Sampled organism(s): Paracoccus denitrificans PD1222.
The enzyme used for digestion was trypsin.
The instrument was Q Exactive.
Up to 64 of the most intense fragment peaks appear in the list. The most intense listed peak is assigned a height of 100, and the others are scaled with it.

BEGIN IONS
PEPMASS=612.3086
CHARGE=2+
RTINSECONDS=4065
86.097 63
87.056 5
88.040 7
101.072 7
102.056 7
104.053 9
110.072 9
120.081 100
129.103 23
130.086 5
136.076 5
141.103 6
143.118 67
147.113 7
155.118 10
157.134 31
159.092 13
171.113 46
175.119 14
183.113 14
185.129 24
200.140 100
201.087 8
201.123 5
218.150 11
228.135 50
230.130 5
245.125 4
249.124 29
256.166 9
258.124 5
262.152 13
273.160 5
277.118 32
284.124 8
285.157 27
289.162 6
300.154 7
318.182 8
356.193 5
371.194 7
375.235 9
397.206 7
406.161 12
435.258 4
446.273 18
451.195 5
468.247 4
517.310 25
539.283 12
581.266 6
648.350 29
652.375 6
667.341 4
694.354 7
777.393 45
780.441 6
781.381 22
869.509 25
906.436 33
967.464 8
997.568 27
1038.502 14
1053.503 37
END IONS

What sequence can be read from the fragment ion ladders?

Neutral mass 1222.603 Da (precursor m/z 612.3086, 2+).

y-ion ladder, read starting at the C-terminus, from H2O plus a proton (19.018):
y1 175.119: +156.101 = R
y2 262.152: +87.033 = S
y3 375.235: +113.083 = L/I
y4 446.273: +71.038 = A
y5 517.310: +71.037 = A
y6 648.350: +131.040 = M
y7 777.393: +129.043 = E
y8 906.436: +129.043 = E
y9 1053.503: +147.067 = F
From the final y ion to the whole peptide (MH+): 170.11 = a gap consistent with A + V, or G + L/I

b series (read from the N-terminus; start 1.007, a proton):
b2 171.113: +170.106 = a gap consistent with A + V, or G + L/I
b3 318.182: +147.069 = F

That gives {170.106}FEEMAALSR; these steps do not settle the rest. Mass does not tell L from I, so L stands for either.

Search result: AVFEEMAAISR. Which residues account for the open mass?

AV accounts for the 170.106 gap (calc. 170.106).
The whole peptide comes to 1222.602 Da, against 1222.603 measured.

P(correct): 99%
What each peak is: 86.097 = immonium L/I; 102.056 = immonium E; 104.053 = immonium M; 120.081 = immonium F; 143.118 = a2; 157.134 = int AI-CO; 171.113 = b2; 175.119 = y1; 183.113 = int IS-H2O; 185.129 = int AI; 201.123 = int IS; 245.125 = y2-NH3; 249.124 = int FE-CO; 256.166 = int AAI; 262.152 = y2; 277.118 = int FE; 318.182 = b3; 375.235 = y3; 406.161 = int FEE; 446.273 = y4; 517.310 = y5; 648.350 = y6; 777.393 = y7; 906.436 = y8; 1053.503 = y9
Probably mixed in: NIGAPADIAALKA, 2+, precursor 612.85. Ions: 218.150 = y2; 228.135 = b2; 285.157 = b3; 356.193 = b4; 869.509 = y9; 997.568 = y11